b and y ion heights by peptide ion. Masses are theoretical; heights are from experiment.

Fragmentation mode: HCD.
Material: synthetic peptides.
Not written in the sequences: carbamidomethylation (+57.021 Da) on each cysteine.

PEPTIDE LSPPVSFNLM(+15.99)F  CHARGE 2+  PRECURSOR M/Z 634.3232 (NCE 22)
<pre>
166.086 → 100 "y1"
201.123 → 34 "b2"
313.122 → 88 "y2"
426.206 → 28 "y3"
494.297 → 49 "b5"
540.249 → 43 "y4"
581.329 → 26 "b6"
687.317 → 19 "y5"
728.398 → 42 "b7"
774.349 → 57 "y6"
842.441 → 22 "b8"
955.525 → 41 "b9"
970.470 → 10 "y8"
1067.523 → 29 "y9"
1102.560 → 34 "b10"
</pre>

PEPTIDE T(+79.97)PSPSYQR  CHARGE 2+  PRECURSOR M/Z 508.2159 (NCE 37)
<pre>
175.119 → 17 "y1"
279.074 → 7 "b2"
303.178 → 10 "y2"
325.666 → 26 "y5 2+"
369.182 → 2 "y6 2+"
417.709 → 4 "y7 2+"
466.241 → 17 "y3"
553.273 → 51 "y4"
650.326 → 100 "y5"
737.358 → 27 "y6"
834.410 → 22 "y7"
</pre>

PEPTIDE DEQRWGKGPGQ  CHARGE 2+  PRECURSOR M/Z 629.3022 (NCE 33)
<pre>
147.076 → 53 "y1"
204.098 → 29 "y2"
245.077 → 18 "b2"
301.151 → 88 "y3"
358.172 → 100 "y4"
373.135 → 6 "b3"
443.238 → 12 "y8 2+"
479.230 → 12 "b8 2+"
486.267 → 18 "y5"
507.267 → 65 "y9 2+"
527.757 → 18 "b9 2+"
529.237 → 47 "b4"
543.289 → 24 "y6"
556.268 → 12 "b10 2+"
571.789 → 59 "y10 2+"
715.316 → 18 "b5"
729.368 → 18 "y7"
772.337 → 18 "b6"
885.469 → 12 "y8"
900.432 → 76 "b7"
957.454 → 35 "b8"
1111.528 → 6 "b10"
</pre>

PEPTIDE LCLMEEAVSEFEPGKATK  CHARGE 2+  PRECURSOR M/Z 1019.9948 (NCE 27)
<pre>
147.113 → 6 "y1"
248.160 → 7 "y2"
274.122 → 38 "b2"
319.198 → 15 "y3"
387.206 → 37 "b3"
518.247 → 9 "b4"
601.367 → 79 "y6"
647.289 → 9 "b5"
730.409 → 15 "y7"
761.375 → 9 "y14 2+"
776.332 → 7 "b6"
826.895 → 9 "y15 2+"
847.369 → 21 "b7"
877.478 → 21 "y8"
883.438 → 20 "y16 2+"
946.437 → 22 "b8"
963.453 → 19 "y17 2+"
1006.520 → 17 "y9"
1033.469 → 5 "b9"
1093.552 → 100 "y10"
1162.512 → 4 "b10"
1192.621 → 50 "y11"
1263.658 → 38 "y12"
1392.701 → 34 "y13"
1438.623 → 9 "b12"
1521.743 → 37 "y14"
1652.784 → 22 "y15"
1765.868 → 13 "y16"
</pre>